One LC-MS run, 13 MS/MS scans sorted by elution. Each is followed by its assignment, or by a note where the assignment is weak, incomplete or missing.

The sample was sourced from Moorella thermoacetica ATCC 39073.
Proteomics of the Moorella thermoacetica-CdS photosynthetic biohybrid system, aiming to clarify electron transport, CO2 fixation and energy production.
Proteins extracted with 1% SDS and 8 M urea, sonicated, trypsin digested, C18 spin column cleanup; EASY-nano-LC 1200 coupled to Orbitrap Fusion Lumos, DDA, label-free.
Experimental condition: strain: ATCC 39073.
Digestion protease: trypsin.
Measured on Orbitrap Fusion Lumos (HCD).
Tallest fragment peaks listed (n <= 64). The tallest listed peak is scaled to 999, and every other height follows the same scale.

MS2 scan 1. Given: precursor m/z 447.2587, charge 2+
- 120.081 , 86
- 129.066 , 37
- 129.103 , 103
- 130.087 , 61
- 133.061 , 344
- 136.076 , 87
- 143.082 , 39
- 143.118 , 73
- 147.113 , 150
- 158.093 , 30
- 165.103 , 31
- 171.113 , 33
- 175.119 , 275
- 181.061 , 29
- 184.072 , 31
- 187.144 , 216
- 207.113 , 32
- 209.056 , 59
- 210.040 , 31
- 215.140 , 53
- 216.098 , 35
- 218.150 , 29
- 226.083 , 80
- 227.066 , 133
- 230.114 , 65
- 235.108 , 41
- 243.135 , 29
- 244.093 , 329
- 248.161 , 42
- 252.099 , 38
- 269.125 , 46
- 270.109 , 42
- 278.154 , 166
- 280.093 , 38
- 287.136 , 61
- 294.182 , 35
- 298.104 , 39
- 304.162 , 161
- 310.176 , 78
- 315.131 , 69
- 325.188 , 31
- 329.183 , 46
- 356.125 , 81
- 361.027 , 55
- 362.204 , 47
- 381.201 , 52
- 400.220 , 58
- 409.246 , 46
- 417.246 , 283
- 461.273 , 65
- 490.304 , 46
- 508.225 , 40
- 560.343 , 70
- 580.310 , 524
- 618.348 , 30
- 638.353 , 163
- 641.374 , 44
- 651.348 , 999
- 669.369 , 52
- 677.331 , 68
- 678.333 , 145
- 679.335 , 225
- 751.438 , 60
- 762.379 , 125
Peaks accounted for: y1-H2O at 129.103; y1-NH3 at 130.087; immonium Y at 136.076; b2 at 143.082; y1 at 147.113; y2 at 310.176; y3 at 409.246; y5 at 638.353; y6 at 751.438
Best candidate: AAITQVYK
Reliability: 90%
Modifications: none; Mass error: +1.2 ppm; Explained intensity: 12%; Cleavages seen: 5 of 7; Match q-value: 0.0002
Probably co-isolated: DQAYLER (2+), giving y1 at 175.119; b2 at 244.093; y2 at 304.162; b3 at 315.131; y3 at 417.246; y4 at 580.310; y5 at 651.348

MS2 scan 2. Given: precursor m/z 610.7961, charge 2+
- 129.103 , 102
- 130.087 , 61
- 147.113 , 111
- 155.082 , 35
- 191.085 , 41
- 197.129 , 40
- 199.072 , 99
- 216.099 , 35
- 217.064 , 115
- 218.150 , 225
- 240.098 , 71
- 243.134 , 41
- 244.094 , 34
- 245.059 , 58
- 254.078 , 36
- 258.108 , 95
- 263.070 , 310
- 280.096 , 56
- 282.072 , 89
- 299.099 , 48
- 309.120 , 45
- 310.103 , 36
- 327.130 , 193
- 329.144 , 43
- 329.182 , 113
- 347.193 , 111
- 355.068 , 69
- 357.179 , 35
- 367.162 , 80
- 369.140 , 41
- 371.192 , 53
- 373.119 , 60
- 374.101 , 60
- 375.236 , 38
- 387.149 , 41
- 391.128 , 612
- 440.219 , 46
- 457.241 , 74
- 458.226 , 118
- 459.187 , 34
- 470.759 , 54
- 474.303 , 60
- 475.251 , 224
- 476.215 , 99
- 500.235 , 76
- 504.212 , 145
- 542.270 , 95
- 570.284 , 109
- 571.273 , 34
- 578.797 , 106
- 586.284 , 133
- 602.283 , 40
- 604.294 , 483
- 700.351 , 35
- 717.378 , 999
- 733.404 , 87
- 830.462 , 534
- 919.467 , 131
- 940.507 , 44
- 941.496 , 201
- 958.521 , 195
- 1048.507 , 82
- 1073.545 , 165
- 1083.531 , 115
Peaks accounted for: y1-H2O at 129.103; y1-NH3 at 130.087; y1 at 147.113; b2-CH4SO at 199.072; internal-DQ-CO at 216.099; y2 at 218.150; internal-EQ-H2O at 240.098; internal-LE at 243.134; internal-DQ at 244.094; b2-H2O at 245.059; internal-EQ at 258.108; b2 at 263.070; b3-CH4SO at 327.130; internal-QEA at 329.144; y3-H2O at 329.182; y3 at 347.193; internal-DQI at 357.179; internal-EQE-H2O at 369.140; internal-LEQ at 371.192; b3-H2O at 373.119; b3-NH3 at 374.101; internal-EQE at 387.149; b3 at 391.128; y4-H2O at 457.241; y4-NH3 at 458.226; y8-H2O^2 at 470.759; y4 at 475.251; a4 at 476.215; internal-LEQE at 500.235; b4 at 504.212; p-CH4SO^2 at 578.797; y5-H2O at 586.284; p-NH3^2 at 602.283; y5 at 604.294; y6-NH3 at 700.351; y6 at 717.378; y7 at 830.462; y8-H2O at 940.507; y8-NH3 at 941.496; y8 at 958.521; y9 at 1073.545
Best candidate: M(ox)DQILEQEAK
Reliability: 99%
Modifications: oxidation on M1; Mass error: +1.8 ppm; Explained intensity: 81%; Cleavages seen: 9 of 9; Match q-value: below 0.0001

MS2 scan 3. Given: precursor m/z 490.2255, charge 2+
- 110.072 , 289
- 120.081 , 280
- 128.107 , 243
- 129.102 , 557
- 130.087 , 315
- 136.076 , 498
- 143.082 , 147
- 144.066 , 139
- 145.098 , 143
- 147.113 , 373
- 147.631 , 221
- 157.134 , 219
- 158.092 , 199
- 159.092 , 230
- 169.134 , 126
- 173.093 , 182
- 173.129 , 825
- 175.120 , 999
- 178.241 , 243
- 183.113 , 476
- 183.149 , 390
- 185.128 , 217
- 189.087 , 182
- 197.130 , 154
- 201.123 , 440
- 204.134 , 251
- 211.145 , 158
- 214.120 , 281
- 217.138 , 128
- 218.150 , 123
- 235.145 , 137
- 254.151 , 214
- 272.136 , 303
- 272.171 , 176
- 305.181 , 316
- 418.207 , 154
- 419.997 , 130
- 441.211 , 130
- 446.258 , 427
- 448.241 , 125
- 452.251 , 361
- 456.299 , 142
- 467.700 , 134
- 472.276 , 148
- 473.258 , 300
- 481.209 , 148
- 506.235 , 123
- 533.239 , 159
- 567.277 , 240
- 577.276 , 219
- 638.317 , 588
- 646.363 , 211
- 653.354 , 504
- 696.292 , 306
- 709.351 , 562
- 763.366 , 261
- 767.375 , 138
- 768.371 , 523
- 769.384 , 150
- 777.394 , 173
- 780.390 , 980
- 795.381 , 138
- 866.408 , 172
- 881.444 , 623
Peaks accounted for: y1-H2O at 129.102; y1-NH3 at 130.087; y1 at 147.113; immonium W at 159.092; a2 at 189.087; y4 at 448.241; p-H2O^2 at 481.209; y5 at 577.276; y6 at 763.366
Best candidate: DTWEEATK
Reliability: 70%
Probably co-isolated: VTAAADFTGK (2+), giving b2 at 201.123; y2 at 204.134; y3 at 305.181; y4 at 452.251; y5 at 567.277; y6 at 638.317; y7 at 709.351; y8 at 780.390

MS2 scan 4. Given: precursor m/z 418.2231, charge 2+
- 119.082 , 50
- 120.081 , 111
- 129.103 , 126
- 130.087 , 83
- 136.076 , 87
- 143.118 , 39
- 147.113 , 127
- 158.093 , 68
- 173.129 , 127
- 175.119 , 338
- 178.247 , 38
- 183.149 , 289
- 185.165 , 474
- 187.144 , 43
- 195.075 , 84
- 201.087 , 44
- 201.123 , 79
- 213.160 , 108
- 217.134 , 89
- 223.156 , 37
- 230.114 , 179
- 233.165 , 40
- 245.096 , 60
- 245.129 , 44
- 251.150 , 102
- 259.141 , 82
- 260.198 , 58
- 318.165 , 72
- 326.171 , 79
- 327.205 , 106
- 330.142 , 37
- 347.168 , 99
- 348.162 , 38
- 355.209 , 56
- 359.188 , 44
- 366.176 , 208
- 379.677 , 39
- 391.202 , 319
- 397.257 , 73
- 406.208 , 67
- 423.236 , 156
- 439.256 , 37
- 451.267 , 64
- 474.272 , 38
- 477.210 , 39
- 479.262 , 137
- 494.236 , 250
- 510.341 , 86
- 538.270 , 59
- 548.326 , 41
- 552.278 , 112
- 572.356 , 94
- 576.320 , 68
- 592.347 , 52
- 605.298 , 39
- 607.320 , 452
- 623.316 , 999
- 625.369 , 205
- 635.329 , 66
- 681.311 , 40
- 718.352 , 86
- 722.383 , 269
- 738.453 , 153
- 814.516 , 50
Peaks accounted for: immonium F at 120.081; y1-H2O at 129.103; y1-NH3 at 130.087; y1 at 147.113; a2 at 173.129; b2 at 201.123; y5^2 at 318.165; y3-CH4SO at 327.205; y3 at 391.202; y4-CH4SO at 474.272; y4 at 538.270; y5 at 635.329
Best candidate: ISPFPM(ox)K
Reliability: 90%
Modifications: oxidation on M6; Mass error: +0.8 ppm; Explained intensity: 17%; Cleavages seen: 4 of 6; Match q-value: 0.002
Probably co-isolated: IVAEFTR (2+), giving y1 at 175.119; b2 at 213.160; y3 at 423.236; y4 at 552.278; y5 at 623.316; y6 at 722.383

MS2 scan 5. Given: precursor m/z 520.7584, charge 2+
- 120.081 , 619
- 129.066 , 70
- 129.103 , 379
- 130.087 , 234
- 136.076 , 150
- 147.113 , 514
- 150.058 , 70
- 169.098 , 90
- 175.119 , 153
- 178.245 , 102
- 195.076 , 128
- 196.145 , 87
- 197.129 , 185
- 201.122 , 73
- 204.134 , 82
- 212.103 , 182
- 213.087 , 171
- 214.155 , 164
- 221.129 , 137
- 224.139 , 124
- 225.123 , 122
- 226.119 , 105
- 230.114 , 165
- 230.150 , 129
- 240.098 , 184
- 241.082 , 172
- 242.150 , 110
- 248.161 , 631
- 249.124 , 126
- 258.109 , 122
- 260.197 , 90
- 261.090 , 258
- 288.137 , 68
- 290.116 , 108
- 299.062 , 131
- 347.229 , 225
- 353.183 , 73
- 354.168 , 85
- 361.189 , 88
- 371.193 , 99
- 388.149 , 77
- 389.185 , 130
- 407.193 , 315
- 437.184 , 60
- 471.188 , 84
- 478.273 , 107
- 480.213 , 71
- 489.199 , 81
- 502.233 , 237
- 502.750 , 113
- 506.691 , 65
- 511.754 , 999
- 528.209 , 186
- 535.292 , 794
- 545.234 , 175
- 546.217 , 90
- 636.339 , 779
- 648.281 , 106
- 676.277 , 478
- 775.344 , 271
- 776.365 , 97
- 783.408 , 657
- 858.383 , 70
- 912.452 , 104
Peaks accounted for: immonium F at 120.081; y1-H2O at 129.103; y1-NH3 at 130.087; y1 at 147.113; internal-VT at 201.122; internal-FT-CO at 221.129; a2 at 230.114; y2-H2O at 230.150; b2-H2O at 240.098; b2-NH3 at 241.082; y2 at 248.161; internal-FT at 249.124; b2 at 258.109; internal-GMV at 288.137; internal-TGM at 290.116; y3 at 347.229; b3-NH3 at 388.149; internal-TGMV at 389.185; internal-FTGM at 437.184; y4 at 478.273; b4-NH3 at 489.199; p-H2O^2 at 511.754; y5 at 535.292; b5-H2O at 545.234; b5-NH3 at 546.217; y6 at 636.339; b6-H2O at 676.277; b7-H2O at 775.344; y7 at 783.408; y8 at 912.452
Best candidate: QEFTGMVTK
Reliability: 99%
Modifications: none; Mass error: +1.4 ppm; Explained intensity: 67%; Cleavages seen: 8 of 8; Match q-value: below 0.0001

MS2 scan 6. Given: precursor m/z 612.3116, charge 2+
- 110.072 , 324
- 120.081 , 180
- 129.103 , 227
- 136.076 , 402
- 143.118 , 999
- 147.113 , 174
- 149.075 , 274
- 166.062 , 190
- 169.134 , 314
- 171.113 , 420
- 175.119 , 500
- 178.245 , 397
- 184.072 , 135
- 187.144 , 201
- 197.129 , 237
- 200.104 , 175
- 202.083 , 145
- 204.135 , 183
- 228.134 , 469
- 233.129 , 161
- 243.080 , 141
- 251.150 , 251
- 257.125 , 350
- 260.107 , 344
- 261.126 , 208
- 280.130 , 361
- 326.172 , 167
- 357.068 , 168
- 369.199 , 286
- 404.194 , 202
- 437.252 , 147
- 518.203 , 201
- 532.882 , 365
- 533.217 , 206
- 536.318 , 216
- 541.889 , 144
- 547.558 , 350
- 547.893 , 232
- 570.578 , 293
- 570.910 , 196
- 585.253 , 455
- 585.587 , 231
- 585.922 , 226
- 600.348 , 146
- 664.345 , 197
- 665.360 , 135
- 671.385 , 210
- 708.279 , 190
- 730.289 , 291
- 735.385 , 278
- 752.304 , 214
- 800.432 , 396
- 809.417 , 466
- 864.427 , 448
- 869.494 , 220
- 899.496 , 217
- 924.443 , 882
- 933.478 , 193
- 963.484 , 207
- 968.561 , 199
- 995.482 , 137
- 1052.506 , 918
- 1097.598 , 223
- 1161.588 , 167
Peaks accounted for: immonium Y at 136.076; y1 at 175.119; a2 at 233.129; b2 at 261.126; y6-CH4SO at 600.348; y6 at 664.345; y7-CH4SO at 671.385; y7 at 735.385; y8-CH4SO at 800.432; y8 at 864.427; y9-CH4SO at 899.496; y9 at 963.484
Best candidate: YPVEAVATM(ox)AR
Reliability: 90%
Modifications: oxidation on M9; Mass error: +5.7 ppm; Explained intensity: 19%; Cleavages seen: 5 of 10; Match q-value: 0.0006

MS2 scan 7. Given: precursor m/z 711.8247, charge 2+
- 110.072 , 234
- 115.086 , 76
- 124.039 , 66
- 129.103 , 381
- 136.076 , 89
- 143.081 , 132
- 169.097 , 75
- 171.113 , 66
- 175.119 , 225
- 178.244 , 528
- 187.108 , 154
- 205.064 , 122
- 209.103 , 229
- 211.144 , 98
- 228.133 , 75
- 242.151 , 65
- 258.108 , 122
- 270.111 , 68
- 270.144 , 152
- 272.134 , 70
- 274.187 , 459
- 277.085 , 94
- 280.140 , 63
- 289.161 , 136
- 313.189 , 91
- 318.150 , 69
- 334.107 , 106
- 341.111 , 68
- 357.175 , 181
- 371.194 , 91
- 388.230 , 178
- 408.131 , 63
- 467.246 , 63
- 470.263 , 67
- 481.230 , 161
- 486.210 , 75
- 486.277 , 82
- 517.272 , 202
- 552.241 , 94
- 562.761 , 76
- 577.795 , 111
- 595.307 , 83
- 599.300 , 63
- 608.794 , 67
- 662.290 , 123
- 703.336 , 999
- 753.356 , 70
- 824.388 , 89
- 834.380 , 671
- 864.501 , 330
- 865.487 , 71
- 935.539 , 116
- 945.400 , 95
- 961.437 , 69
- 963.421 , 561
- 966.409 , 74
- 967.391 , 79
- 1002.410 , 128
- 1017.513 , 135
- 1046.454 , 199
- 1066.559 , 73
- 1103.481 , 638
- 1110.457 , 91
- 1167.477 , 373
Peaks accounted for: a2 at 115.086; b2 at 143.081; y1 at 175.119; internal-ALG at 242.151; y2-NH3 at 272.134; y2 at 289.161; b4 at 313.189; internal-LGM(ox) at 318.150; internal-GM(ox)E at 334.107; y3 at 388.230; y4 at 517.272; y6 at 703.336; y7 at 834.380; y8-H2O at 945.400; y8 at 963.421; y9-CH4SO at 1046.454; y10-CH4SO at 1103.481; y9 at 1110.457; y10 at 1167.477
Best candidate: AALGM(ox)EMGEEVNR
Reliability: 99%
Modifications: oxidation on M5; Mass error: +4.9 ppm; Explained intensity: 46%; Cleavages seen: 10 of 12; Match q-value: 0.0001

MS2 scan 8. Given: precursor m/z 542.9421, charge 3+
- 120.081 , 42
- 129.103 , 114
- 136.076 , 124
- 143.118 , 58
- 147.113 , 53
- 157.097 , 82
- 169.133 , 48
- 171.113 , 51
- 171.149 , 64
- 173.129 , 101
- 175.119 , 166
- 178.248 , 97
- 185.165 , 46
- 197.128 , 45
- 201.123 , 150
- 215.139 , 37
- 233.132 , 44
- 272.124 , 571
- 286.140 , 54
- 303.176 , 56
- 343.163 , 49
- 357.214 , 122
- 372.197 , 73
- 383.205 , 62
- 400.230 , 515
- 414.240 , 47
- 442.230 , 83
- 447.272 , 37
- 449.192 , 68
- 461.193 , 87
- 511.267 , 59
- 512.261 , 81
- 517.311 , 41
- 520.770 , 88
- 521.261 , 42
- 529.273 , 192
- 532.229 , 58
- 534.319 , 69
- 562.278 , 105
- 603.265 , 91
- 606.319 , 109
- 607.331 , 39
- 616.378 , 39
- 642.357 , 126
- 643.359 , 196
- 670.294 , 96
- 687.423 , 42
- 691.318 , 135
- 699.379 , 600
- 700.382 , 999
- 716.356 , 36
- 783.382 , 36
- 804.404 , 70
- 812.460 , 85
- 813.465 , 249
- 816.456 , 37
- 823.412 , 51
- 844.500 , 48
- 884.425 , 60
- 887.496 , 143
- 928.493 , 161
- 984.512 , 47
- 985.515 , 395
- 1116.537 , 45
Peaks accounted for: y1 at 175.119; b2-CH4SO at 197.128; a2 at 233.132; b4-CH4SO at 447.272; y3 at 449.192; b4 at 511.267; y4 at 562.278; y5 at 691.318; y6 at 804.404; b7 at 823.412; y9 at 1116.537
Best candidate: M(ox)IIHPSQIEIC(cam)NR
Reliability: 90%
Modifications: oxidation on M1 and carbamidomethylation on C11; Mass error: +1.7 ppm; Explained intensity: 11%; Cleavages seen: 6 of 12; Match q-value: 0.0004
Probably co-isolated: VGDLGLEPGAR (2+), giving b2 at 157.097; b3 at 272.124; y3 at 303.176; y4 at 400.230; b5 at 442.230; y5 at 529.273; y6 at 642.357; y7 at 699.379; y8 at 812.460; y10 at 984.512

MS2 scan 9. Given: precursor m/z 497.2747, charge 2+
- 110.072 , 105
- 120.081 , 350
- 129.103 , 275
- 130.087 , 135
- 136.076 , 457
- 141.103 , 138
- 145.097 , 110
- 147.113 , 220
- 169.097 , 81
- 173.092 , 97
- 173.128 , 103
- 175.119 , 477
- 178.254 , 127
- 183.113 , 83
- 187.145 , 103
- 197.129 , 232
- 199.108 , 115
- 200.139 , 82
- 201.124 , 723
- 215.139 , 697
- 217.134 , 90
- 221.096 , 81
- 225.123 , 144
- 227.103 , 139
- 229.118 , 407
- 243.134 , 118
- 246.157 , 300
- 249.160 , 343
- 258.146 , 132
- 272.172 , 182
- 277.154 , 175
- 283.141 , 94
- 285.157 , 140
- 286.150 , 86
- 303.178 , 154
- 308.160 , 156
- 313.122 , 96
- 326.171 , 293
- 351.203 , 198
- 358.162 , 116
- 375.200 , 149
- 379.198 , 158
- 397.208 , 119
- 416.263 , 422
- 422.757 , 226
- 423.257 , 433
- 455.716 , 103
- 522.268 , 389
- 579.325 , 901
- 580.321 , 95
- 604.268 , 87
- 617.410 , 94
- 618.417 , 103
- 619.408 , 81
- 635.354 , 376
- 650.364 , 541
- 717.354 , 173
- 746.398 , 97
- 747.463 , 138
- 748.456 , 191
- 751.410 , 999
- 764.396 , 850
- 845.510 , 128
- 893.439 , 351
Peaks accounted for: immonium Y at 136.076; y1 at 175.119; a2 at 215.139; b2-H2O at 225.123; b2 at 243.134; y2-NH3 at 286.150; y2 at 303.178; b3-H2O at 326.171; b4-H2O at 397.208; y3 at 416.263; y4 at 579.325; y5 at 650.364; y6 at 751.410
Best candidate: ELTAYLQR
Reliability: 95%
Modifications: none; Mass error: +5.8 ppm; Explained intensity: 35%; Cleavages seen: 6 of 7; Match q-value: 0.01
Probably co-isolated: VEELFEAR (2+), giving b2 at 229.118; y2 at 246.157; b3 at 358.162; y3 at 375.200; y4 at 522.268; y5 at 635.354; y6 at 764.396; y7 at 893.439

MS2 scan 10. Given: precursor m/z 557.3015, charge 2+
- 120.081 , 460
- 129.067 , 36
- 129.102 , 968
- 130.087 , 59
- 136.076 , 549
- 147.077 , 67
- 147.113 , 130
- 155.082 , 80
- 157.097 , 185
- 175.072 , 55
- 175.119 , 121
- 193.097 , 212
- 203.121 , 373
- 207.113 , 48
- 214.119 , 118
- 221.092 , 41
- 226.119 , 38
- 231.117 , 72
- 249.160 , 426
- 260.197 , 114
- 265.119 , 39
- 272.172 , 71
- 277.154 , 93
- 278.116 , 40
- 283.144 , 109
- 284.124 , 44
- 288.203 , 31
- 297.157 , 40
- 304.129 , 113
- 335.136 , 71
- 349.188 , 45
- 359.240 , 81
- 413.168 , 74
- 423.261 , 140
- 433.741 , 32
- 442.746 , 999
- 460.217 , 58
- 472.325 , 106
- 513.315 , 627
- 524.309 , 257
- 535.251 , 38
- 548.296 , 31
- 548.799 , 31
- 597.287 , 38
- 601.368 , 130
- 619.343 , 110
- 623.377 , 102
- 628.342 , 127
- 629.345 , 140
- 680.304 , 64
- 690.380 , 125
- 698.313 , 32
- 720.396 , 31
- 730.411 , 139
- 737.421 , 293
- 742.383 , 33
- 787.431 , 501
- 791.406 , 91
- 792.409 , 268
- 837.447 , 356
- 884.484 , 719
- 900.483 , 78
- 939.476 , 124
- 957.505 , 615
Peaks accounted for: a2 at 129.102; y1-NH3 at 130.087; immonium Y at 136.076; y1 at 147.113; b2 at 157.097; b3 at 214.119; y2 at 260.197; internal-GYN at 335.136; y3 at 423.261; y4 at 524.309; p-H2O^2 at 548.296; p-H2O^2 M+1 at 548.799; y5 at 623.377; y6-NH3 at 720.396; y6 at 737.421; y7 at 900.483; y8 at 957.505
Best candidate: GVGYNVTYLK
Reliability: 99%
Modifications: none; Mass error: +1.6 ppm; Explained intensity: 33%; Cleavages seen: 8 of 9; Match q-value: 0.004
Probably co-isolated: MVPGEEIAIR (2+), giving y1 at 175.119; b2 at 231.117; y2 at 288.203; y3 at 359.240; y4 at 472.325; y5 at 601.368; y6 at 730.411; y7 at 787.431; y8 at 884.484

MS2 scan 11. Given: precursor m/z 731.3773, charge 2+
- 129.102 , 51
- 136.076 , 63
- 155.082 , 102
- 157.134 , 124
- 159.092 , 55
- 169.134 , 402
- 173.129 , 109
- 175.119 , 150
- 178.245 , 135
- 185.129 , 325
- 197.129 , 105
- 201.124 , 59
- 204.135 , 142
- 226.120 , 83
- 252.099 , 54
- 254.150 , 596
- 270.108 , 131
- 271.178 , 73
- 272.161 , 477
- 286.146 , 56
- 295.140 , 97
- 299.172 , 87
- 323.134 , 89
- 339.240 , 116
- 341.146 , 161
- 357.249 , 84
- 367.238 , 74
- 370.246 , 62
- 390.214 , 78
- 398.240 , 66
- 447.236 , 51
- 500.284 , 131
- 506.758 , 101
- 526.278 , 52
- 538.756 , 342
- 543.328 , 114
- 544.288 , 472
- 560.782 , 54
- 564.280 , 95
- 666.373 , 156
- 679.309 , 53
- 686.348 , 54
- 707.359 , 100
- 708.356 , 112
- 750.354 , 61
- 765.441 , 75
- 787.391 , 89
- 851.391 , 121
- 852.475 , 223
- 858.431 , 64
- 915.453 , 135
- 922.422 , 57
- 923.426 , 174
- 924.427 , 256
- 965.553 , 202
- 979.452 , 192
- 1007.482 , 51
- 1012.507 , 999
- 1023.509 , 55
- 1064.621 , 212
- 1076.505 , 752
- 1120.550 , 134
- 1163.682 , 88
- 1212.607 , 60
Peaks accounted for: none made
Best candidate: unknown

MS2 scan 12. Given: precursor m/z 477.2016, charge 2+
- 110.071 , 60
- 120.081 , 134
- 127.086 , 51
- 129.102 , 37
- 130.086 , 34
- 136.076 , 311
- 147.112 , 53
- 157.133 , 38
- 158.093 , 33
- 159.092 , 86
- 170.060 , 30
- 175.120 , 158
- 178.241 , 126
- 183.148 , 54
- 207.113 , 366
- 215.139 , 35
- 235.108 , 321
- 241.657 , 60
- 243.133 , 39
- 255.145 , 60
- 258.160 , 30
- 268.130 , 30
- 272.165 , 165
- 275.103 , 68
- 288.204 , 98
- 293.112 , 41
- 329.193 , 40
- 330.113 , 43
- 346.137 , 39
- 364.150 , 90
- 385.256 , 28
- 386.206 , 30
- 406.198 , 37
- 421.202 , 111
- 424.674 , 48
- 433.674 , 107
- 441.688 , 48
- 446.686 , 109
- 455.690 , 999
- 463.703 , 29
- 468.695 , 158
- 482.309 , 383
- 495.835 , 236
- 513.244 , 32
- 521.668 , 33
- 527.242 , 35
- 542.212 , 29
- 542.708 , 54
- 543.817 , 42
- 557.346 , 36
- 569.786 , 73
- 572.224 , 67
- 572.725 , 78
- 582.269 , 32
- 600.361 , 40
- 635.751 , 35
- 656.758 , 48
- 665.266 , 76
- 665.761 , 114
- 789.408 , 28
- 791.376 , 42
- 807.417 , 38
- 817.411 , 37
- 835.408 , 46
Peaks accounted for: none made
Best candidate: no peptide assigned

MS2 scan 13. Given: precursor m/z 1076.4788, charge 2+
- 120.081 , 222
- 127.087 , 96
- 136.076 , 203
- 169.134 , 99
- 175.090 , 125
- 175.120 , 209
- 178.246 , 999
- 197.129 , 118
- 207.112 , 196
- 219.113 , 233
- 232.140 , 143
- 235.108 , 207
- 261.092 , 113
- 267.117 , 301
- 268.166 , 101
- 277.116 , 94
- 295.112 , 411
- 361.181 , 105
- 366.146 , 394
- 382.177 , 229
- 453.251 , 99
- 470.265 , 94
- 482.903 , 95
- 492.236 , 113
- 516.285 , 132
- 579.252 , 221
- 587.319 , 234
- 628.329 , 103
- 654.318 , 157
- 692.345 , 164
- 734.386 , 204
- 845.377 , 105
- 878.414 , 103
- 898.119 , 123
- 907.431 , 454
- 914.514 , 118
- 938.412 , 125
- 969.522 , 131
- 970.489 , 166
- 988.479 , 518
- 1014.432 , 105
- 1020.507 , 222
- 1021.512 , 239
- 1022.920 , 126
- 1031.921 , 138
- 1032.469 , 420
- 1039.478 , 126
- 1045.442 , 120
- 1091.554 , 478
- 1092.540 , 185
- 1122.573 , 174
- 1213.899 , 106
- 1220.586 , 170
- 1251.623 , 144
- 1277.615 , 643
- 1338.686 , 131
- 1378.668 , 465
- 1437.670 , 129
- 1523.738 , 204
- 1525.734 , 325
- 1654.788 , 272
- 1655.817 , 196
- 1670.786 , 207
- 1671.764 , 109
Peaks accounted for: immonium F at 120.081; immonium Y at 136.076; y1 at 175.120; y2 at 232.140; internal-ME at 261.092; a2 at 267.117; internal-EF at 277.116; b2 at 295.112; y3 at 361.181; b3 at 366.146; y5 at 579.252; y6 at 692.345; y8 at 907.431; y9 at 1020.507; y9 M+1 at 1021.512; y10 at 1091.554; y11 at 1220.586; y12 at 1277.615; y13 at 1378.668; y14 at 1525.734; y15 at 1654.788
Best candidate: YMAMEFTGEAITNLSMEGR selected as M+1
Reliability: 90%
Modifications: none; Explained intensity: 43%; Cleavages seen: 15 of 18